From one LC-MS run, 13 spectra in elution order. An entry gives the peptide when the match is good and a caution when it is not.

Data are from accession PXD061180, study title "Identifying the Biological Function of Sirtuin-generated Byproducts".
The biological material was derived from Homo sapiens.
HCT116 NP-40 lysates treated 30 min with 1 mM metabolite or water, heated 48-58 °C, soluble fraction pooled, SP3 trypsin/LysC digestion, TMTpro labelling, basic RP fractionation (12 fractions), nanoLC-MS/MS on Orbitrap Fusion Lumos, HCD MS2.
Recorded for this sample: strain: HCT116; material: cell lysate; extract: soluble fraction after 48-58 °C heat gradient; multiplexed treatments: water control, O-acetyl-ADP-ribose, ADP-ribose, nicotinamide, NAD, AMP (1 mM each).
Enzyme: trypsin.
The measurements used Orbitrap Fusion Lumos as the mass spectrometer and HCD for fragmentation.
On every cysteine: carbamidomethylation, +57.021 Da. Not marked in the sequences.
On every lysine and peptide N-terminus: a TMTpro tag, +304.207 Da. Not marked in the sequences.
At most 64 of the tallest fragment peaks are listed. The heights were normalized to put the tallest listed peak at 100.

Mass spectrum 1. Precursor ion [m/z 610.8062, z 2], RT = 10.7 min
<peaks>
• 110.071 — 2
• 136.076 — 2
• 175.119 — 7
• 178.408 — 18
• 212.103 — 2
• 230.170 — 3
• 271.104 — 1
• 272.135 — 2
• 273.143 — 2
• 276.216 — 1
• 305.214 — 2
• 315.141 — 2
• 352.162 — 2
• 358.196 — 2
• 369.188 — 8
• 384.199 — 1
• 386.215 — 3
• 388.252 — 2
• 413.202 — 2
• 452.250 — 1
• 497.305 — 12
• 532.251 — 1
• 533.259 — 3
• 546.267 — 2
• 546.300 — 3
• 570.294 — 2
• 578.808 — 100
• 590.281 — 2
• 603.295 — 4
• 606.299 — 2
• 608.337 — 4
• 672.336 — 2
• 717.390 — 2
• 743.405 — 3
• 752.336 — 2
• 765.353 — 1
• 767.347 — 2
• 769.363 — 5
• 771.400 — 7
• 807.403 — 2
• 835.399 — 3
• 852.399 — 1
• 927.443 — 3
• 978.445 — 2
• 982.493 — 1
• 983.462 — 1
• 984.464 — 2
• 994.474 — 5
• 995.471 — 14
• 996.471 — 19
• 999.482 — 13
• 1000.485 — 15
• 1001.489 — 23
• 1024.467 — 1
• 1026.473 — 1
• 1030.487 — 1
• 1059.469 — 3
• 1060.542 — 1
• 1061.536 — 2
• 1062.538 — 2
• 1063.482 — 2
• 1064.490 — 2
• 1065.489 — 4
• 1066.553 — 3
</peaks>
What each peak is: 175.119 y1; 386.215 y3; 606.299 y5; 769.363 y6; 452.250 b1; 672.336 b3; 835.399 b4; 272.135 y2-NH3; 369.188 y3-NH3; 532.251 y4-NH3; 752.336 y6-NH3; 608.337 b3-CH4SO; 771.400 b4-CH4SO; 982.493 b6-CH4SO; 807.403 a4; 578.808 parent-CH4SO++; 136.076 Imm-Y; 305.214 intact tag
Matches:
1. M(+15.99)YGYPNR - 80%

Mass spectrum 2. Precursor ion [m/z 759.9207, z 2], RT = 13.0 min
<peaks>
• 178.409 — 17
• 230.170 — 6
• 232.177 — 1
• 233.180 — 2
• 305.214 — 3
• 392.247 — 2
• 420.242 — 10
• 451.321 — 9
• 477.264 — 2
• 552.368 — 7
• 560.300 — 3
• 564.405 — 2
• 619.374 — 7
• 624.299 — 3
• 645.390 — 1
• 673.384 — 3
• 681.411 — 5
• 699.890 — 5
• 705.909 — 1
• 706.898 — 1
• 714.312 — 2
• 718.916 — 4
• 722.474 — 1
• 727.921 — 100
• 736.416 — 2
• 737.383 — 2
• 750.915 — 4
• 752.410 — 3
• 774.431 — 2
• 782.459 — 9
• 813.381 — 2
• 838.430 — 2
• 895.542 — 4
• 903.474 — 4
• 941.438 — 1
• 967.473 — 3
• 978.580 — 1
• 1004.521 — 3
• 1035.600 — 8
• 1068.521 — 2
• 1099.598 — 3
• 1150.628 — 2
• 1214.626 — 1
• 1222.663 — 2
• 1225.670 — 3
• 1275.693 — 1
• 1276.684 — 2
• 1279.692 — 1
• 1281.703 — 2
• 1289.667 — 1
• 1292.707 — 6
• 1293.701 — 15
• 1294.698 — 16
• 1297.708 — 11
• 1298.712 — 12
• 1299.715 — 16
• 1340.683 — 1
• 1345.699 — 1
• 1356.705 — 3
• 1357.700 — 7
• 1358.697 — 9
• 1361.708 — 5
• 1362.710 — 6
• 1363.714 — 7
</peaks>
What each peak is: 451.321 y1; 552.368 y2; 681.411 y3; 782.459 y4; 895.542 y5; 1099.598 y7; 420.242 b1; 477.264 b2; 624.299 b3; 737.383 b4; 838.430 b5; 967.473 b6; 1068.521 b7; 978.580 y6-CH4SO; 1035.600 y7-CH4SO; 560.300 b3-CH4SO; 673.384 b4-CH4SO; 774.431 b5-CH4SO; 903.474 b6-CH4SO; 1004.521 b7-CH4SO; 392.247 a1; 727.921 parent-CH4SO++; 750.915 parent-H2O++; 305.214 intact tag
Matches:
1. DGM(+15.99)ITETK - 99%
Mods: oxidation on M3
Protein's organism: Homo sapiens
Specificity: one end was not made by the enzyme

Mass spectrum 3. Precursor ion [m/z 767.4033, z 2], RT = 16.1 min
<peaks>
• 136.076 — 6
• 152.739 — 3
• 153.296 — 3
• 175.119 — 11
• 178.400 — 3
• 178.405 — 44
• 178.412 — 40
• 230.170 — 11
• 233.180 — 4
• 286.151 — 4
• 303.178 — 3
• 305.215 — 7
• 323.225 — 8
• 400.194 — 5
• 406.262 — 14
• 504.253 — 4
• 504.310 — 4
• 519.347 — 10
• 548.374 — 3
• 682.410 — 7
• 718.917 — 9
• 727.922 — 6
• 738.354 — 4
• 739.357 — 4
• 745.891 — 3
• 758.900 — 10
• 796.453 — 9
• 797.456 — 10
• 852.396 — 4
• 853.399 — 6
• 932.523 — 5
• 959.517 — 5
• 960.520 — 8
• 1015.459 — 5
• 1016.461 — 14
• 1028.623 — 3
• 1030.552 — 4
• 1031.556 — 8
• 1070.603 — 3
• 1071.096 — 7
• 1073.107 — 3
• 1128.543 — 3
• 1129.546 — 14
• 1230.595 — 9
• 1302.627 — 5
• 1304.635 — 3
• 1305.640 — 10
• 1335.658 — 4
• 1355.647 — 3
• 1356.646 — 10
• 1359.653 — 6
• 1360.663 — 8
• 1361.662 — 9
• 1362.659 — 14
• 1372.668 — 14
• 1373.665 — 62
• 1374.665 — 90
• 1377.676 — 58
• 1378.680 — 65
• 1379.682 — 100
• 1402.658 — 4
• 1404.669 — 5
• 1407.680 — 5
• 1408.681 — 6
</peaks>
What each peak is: 175.119 y1; 303.178 y2; 504.253 y4; 738.354 y6; 852.396 y7; 1015.459 y8; 1128.543 y9; 406.262 b1; 519.347 b2; 682.410 b3; 796.453 b4; 959.517 b5; 1030.552 b6; 286.151 y2-NH3; 400.194 y3-NH3; 136.076 Imm-Y; 305.215 intact tag
Matches:
1. TLYNYASNQR - 90%
Mods: only the fixed ones
Specificity: one end was not made by the enzyme

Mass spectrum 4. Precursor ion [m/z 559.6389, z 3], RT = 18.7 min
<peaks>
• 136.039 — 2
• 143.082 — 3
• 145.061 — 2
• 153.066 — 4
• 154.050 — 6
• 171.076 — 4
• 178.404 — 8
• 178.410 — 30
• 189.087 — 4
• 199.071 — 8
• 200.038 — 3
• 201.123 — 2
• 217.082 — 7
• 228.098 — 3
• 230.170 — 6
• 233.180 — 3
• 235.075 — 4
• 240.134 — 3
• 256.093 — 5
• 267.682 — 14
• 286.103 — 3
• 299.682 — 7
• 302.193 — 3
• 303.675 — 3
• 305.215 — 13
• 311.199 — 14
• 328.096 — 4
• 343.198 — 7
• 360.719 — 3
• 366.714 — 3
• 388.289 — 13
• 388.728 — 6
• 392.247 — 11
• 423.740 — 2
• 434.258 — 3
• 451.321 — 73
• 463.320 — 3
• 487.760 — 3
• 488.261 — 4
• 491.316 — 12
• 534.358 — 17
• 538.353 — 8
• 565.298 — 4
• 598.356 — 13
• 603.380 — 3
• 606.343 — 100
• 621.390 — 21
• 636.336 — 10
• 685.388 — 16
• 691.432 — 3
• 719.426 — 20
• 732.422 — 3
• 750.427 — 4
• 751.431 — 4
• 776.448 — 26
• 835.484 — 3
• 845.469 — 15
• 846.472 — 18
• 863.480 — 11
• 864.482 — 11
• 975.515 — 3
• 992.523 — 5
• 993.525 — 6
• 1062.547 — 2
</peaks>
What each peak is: 451.321 y1; 598.356 y2; 299.682 y2++; 685.388 y3; 343.198 y3++; 392.247 b1; 491.316 b2; 606.343 b3; 719.426 b4; 776.448 b5; 863.480 b6; 992.523 b7; 534.358 y2-CH4SO; 267.682 y2-CH4SO++; 621.390 y3-CH4SO; 311.199 y3-CH4SO++; 845.469 b6-H2O; 463.320 a2; 691.432 a4; 835.484 a6; 145.061 internal-GS; 189.087 internal-SE-CO; 199.071 internal-SE-H2O; 217.082 internal-SE; 235.075 internal-SM(+15.99); 305.215 intact tag; 864.482 b6 M+1; 993.525 b7 M+1
Matches:
1. SVDLGSESM(+15.99)K - 99%
Mods: oxidation on M9
Protein's organism: Homo sapiens
Specificity: one end was not made by the enzyme

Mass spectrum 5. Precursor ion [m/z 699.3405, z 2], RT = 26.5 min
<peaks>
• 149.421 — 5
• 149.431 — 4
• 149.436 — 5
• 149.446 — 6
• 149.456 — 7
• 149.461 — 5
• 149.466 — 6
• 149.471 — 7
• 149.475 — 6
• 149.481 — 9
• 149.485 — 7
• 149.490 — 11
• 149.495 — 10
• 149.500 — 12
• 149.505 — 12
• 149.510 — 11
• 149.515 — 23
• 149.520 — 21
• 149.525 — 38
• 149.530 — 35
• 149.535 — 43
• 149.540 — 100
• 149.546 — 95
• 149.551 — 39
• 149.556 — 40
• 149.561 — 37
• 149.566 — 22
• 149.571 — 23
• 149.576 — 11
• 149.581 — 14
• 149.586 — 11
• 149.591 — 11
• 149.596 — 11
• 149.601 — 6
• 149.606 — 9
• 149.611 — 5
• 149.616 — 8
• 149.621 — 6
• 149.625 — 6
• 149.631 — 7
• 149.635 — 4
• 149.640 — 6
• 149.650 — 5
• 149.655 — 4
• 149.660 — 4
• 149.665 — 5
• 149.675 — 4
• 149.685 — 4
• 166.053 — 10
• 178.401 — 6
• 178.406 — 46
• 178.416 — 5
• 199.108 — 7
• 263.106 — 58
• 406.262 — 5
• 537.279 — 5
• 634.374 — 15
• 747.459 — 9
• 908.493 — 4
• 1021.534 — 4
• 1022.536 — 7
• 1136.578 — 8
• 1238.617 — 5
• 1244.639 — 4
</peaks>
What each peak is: 166.053 y1; 263.106 y2; 406.262 b1; 634.374 b3; 747.459 b4; 1021.534 b6; 199.108 y2-CH4SO
Matches:
1. TIDLCNNPM(+15.99) - 75%

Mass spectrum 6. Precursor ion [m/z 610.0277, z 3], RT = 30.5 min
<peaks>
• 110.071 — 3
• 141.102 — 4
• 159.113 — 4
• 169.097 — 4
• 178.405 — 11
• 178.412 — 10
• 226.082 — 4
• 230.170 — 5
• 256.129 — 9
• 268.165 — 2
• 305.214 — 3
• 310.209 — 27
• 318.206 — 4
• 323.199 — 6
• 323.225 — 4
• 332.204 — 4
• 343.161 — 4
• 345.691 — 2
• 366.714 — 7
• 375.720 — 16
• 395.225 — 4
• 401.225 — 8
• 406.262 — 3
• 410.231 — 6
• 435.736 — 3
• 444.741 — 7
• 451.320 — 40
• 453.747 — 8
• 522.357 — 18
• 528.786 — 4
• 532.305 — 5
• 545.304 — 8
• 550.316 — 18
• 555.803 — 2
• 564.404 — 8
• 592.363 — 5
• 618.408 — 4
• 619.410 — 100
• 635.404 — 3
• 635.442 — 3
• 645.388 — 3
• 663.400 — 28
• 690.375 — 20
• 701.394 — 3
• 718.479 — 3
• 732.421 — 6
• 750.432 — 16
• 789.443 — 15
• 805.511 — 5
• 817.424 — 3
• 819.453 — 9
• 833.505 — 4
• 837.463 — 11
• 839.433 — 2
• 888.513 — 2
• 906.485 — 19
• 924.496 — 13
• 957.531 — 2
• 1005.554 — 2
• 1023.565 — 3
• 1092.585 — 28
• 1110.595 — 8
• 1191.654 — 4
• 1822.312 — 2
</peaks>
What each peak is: 451.320 y1; 522.357 y2; 619.410 y3; 310.209 y3++; 718.479 y4; 805.511 y5; 406.262 b1; 550.316 b3; 663.400 b4; 750.432 b5; 837.463 b6; 924.496 b7; 1023.565 b8; 1110.595 b9; 532.305 b3-H2O; 645.388 b4-H2O; 732.421 b5-H2O; 819.453 b6-H2O; 906.485 b7-H2O; 1005.554 b8-H2O; 1092.585 b9-H2O; 1191.654 b10-H2O; 635.404 a4; 141.102 internal-PA-CO; 169.097 internal-PA; 268.165 internal-VPA; 305.214 intact tag
Matches:
1. TGSISSSVSVPAK - 99%
Mods: only the fixed ones
Protein's organism: Homo sapiens

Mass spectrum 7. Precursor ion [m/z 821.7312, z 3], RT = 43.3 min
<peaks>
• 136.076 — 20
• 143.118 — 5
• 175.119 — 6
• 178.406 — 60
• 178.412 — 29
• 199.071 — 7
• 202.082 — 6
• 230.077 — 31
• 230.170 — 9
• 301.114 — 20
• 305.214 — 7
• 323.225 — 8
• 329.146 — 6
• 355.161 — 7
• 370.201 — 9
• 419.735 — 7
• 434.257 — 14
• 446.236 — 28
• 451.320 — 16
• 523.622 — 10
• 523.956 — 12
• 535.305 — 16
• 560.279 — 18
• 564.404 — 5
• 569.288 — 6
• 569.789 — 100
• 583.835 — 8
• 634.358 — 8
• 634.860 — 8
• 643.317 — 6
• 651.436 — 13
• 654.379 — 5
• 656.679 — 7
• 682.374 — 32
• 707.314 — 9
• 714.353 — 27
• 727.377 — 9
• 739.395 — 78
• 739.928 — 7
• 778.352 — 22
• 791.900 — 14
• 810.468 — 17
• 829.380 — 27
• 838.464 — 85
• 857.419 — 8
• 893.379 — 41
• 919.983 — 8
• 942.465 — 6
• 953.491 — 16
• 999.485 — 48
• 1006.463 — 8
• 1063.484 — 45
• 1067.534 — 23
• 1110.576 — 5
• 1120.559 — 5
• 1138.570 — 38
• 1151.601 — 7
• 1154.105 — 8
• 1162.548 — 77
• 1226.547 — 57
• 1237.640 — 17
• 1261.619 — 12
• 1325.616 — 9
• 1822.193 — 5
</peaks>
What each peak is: 175.119 y1; 446.236 y4; 560.279 y5; 707.314 y6; 778.352 y7; 893.379 y8; 1006.463 y9; 1063.484 y10; 1226.547 y11; 1325.616 y12; 434.257 b1; 535.305 b2; 682.374 b3; 739.395 b4; 838.464 b5; 953.491 b6; 1067.534 b7; 1138.570 b8; 1237.640 b9; 643.317 y6-CH4SO; 714.353 y7-CH4SO; 829.380 y8-CH4SO; 942.465 y9-CH4SO; 999.485 y10-CH4SO; 1162.548 y11-CH4SO; 1261.619 y12-CH4SO; 1120.559 b8-H2O; 654.379 a3; 810.468 a5; 1110.576 a8; 202.082 internal-N(+0.98)N-CO; 230.077 internal-N(+0.98)N; 301.114 internal-N(+0.98)NA; 329.146 internal-VN(+0.98)N; 136.076 Imm-Y; 305.214 intact tag
Matches:
1. ETFGVN(+0.98)NAVYGIDAM(+15.99)NPSSR - 98%
Mods: deamidation on N6 and oxidation on M15
Protein's organism: Homo sapiens

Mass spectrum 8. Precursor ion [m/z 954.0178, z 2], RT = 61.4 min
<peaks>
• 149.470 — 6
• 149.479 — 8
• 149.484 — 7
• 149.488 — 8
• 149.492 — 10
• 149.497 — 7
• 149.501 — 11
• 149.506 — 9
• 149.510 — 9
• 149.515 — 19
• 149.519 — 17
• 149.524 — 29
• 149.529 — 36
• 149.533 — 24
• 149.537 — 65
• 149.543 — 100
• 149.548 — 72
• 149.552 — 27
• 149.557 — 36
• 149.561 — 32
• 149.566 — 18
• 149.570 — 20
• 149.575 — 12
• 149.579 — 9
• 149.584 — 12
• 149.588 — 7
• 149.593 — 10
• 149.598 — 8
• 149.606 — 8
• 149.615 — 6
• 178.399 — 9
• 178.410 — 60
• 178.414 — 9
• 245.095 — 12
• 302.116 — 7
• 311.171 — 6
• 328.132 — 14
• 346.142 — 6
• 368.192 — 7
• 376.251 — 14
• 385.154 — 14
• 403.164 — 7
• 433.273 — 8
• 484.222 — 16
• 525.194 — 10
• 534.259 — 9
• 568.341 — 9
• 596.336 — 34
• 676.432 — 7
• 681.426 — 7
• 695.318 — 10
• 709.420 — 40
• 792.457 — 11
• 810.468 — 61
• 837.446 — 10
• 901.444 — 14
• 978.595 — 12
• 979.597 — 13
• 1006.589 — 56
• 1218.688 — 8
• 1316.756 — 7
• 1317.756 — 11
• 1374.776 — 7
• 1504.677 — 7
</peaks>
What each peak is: 534.259 y5; 901.444 y10; 376.251 b1; 433.273 b2; 596.336 b3; 709.420 b4; 810.468 b5; 1006.589 b7; 1316.756 b11; 837.446 y10-CH4SO; 792.457 b5-H2O; 568.341 a3; 681.426 a4; 978.595 a7; 302.116 internal-GPM(+15.99); 311.171 internal-VPGG; 328.132 internal-PM(+15.99)T-H2O; 346.142 internal-PM(+15.99)T; 368.192 internal-PGGVG; 403.164 internal-GPM(+15.99)T; 979.597 a7 M+1; 1317.756 b11 M+1
Matches:
1. AGYITPVPGGVGPM(+15.99)TVA - 95%
Mods: oxidation on M14
Protein's organism: Homo sapiens
Specificity: one end was not made by the enzyme

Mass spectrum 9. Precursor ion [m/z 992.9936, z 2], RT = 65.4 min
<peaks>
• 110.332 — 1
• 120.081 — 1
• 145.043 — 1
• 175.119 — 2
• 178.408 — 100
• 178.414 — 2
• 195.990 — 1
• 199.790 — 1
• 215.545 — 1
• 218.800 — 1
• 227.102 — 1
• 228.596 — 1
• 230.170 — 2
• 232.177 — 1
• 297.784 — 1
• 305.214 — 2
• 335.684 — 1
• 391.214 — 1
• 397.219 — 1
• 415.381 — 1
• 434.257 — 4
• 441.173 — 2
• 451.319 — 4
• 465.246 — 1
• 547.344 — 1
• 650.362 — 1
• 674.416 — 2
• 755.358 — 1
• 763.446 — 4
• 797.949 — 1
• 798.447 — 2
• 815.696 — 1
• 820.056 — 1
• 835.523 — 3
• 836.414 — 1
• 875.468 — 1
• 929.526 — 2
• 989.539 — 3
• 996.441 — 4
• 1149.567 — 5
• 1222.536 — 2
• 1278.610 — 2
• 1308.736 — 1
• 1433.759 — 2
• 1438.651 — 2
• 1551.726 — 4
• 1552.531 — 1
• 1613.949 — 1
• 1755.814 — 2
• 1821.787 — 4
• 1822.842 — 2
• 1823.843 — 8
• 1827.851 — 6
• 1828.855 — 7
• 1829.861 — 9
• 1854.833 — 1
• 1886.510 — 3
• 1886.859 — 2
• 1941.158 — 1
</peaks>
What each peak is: 175.119 y1; 650.362 y6; 763.446 y7; 989.539 y9; 1149.567 y10; 1278.610 y11; 1438.651 y12; 1551.726 y13; 434.257 b1; 547.344 b2; 836.414 b4; 996.441 b5; 1222.536 b7; 875.468 y8-NH3; 120.081 Imm-F; 305.214 intact tag
Matches:
1. ELCECPELLGSAFR - 99%
Mods: only the fixed ones
Protein's organism: Homo sapiens
Specificity: one end was not made by the enzyme

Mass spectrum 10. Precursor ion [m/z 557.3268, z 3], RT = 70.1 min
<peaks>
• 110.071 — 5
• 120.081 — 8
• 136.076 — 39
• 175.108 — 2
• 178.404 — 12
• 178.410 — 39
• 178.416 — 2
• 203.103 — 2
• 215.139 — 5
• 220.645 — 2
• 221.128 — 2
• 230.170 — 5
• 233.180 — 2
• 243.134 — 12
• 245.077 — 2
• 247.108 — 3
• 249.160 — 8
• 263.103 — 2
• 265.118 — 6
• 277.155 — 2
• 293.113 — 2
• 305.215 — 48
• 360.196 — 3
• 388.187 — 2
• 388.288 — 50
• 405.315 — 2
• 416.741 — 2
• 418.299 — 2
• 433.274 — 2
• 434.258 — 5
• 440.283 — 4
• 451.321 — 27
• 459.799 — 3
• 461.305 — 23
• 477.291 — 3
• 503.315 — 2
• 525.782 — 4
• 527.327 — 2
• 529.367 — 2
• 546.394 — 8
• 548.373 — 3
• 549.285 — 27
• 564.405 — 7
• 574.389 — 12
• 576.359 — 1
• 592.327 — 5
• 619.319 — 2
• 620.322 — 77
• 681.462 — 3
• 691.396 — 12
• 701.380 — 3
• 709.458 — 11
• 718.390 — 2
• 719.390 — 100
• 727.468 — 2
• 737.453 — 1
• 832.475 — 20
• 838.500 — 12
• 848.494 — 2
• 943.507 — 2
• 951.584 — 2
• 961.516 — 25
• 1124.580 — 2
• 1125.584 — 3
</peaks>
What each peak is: no assignments
Matches: unassigned

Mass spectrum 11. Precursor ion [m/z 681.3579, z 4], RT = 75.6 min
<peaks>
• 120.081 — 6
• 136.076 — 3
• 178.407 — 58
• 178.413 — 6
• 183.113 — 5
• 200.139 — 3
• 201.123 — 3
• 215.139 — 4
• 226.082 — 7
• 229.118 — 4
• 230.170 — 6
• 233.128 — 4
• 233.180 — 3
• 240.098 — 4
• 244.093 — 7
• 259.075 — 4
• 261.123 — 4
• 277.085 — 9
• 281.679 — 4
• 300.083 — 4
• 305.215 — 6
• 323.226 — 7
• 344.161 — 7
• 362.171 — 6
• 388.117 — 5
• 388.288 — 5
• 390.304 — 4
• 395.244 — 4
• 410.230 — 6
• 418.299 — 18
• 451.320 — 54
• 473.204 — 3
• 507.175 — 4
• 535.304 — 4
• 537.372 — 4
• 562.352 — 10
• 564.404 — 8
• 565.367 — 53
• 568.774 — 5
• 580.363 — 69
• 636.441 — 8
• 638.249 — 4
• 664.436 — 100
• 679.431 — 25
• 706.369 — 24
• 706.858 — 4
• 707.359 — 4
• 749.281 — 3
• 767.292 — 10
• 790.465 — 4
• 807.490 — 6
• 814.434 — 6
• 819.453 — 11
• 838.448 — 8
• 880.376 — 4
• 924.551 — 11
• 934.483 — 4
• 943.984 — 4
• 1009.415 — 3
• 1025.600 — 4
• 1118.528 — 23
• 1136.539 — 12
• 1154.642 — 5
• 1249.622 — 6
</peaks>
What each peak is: 451.320 y1; 580.363 y2; 679.431 y3; 807.490 y4; 418.299 b1; 565.367 b2; 664.436 b3; 924.551 b5; 1025.600 b6; 1154.642 b7; 562.352 y2-H2O; 281.679 y2-H2O++; 790.465 y4-NH3; 395.244 y4-H2O++; 390.304 a1; 537.372 a2; 636.441 a3; 201.123 internal-VE-CO; 226.082 internal-EN-H2O; 229.118 internal-VE; 233.128 internal-PY-CO; 244.093 internal-EN; 259.075 internal-EM(+15.99)-H2O; 261.123 internal-PY; 277.085 internal-EM(+15.99); 344.161 internal-PYT-H2O; 362.171 internal-PYT; 507.175 internal-TEM(+15.99)E; 638.249 internal-PYTEM(+15.99); 767.292 internal-PYTEM(+15.99)E; 120.081 Imm-F; 136.076 Imm-Y; 305.215 intact tag
Matches:
1. LFVPYTEM(+15.99)EIENEQVEK - 99%
Mods: oxidation on M8
Protein's organism: Homo sapiens

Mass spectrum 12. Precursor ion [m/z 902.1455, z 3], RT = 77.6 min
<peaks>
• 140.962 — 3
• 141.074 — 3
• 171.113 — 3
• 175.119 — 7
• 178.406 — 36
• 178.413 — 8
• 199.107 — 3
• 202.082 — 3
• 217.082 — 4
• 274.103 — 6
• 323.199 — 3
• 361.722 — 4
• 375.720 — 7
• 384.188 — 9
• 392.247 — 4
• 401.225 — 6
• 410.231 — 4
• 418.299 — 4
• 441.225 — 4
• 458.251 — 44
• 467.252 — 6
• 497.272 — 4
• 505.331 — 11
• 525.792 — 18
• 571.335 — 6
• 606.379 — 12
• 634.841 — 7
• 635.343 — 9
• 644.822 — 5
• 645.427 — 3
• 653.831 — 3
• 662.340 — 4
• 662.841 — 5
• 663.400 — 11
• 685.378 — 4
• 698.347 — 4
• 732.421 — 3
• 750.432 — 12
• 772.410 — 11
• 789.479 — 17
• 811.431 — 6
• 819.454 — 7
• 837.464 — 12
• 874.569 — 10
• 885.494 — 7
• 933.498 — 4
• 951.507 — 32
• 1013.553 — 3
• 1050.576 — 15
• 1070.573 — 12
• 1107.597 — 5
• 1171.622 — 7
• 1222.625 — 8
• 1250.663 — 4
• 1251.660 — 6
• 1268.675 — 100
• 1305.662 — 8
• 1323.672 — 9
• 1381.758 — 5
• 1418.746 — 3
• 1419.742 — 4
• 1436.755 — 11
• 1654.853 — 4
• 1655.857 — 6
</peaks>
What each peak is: 175.119 y1; 458.251 y3; 571.335 y4; 685.378 y5; 772.410 y6; 885.494 y7; 1013.553 y8; 1070.573 y9; 1171.622 y10; 1268.675 y11; 634.841 y11++; 1381.758 y12; 1654.853 y15; 392.247 b1; 505.331 b2; 606.379 b3; 663.400 b4; 750.432 b5; 837.464 b6; 951.507 b7; 1050.576 b8; 1107.597 b9; 1222.625 b10; 1323.672 b11; 1436.755 b12; 441.225 y3-NH3; 1250.663 y11-H2O; 732.421 b5-H2O; 819.454 b6-H2O; 933.498 b7-H2O; 1305.662 b11-H2O; 1418.746 b12-H2O; 171.113 internal-PT-CO; 199.107 internal-PT; 202.082 internal-SN; 217.082 internal-DT; 274.103 internal-GDT; 384.188 internal-PTGQ; 497.272 internal-PTGQL; 635.343 y11++ M+1; 1419.742 b12-H2O M+1; 1655.857 y15 M+1
Matches:
1. SITGSSNVGDTLPTGQLSNIPWR - 99%
Mods: only the fixed ones
Protein's organism: Homo sapiens
Specificity: one end was not made by the enzyme

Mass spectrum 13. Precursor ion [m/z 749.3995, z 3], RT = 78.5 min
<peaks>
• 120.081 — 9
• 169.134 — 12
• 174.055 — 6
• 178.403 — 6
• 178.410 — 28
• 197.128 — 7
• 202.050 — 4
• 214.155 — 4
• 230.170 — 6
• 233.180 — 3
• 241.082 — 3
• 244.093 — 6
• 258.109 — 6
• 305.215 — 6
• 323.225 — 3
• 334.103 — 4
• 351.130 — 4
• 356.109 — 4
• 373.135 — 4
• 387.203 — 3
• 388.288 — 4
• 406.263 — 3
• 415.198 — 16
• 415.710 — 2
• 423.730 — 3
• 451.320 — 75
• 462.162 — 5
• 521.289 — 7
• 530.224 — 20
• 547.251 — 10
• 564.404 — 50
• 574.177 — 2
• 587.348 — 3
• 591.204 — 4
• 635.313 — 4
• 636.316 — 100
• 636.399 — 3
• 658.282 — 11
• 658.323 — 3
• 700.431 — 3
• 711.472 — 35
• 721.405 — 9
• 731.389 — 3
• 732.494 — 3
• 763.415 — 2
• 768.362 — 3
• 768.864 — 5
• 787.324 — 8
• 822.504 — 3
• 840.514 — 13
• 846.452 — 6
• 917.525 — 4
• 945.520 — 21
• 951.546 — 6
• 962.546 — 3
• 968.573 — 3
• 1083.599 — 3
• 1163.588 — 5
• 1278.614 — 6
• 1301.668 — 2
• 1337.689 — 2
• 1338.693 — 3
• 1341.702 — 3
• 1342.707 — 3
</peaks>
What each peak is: 451.320 y1; 564.404 y2; 711.472 y3; 840.514 y4; 968.573 y5; 1083.599 y6; 1301.668 y7; 406.263 b1; 521.289 b2; 636.316 b3; 846.452 b5; 945.520 b6; 1163.588 b7; 1278.614 b8; 822.504 y4-H2O; 951.546 y5-NH3; 731.389 b4-H2O; 917.525 a6; 169.134 internal-PV-CO; 197.128 internal-PV; 244.093 internal-DQ; 258.109 internal-QE; 334.103 internal-W(+31.99)D; 373.135 internal-DQE; 415.198 internal-PVW(+31.99); 462.162 internal-W(+31.99)DQ; 530.224 internal-PVW(+31.99)D; 591.204 internal-W(+31.99)DQE; 658.282 internal-PVW(+31.99)DQ; 787.324 internal-PVW(+31.99)DQE; 120.081 Imm-F; 305.215 intact tag
Matches:
1. TDDIPVW(+31.99)DQEFLK - 90%
Mods: dioxidation on W7
Protein's organism: Homo sapiens